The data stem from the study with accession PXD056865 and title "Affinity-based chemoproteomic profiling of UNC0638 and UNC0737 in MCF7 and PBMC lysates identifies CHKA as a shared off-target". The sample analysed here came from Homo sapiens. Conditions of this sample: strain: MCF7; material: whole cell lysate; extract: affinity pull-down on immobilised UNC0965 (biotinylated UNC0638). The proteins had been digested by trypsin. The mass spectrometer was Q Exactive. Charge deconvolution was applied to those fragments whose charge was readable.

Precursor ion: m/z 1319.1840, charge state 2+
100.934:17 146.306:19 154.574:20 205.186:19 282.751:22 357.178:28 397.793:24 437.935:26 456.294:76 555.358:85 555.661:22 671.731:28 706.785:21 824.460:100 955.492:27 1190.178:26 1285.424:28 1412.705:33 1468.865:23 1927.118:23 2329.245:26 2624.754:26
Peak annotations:
mz,ion
456.294,y4+
555.358,y5+ +V
824.460,y8+ +PGD
955.492,y9+ +M
1412.705,y13+
Possible peptides: {"GSLEIADQLQGLSLQEMPGDVPLAR": "60%"}
Neutral mass: 2636.353 Da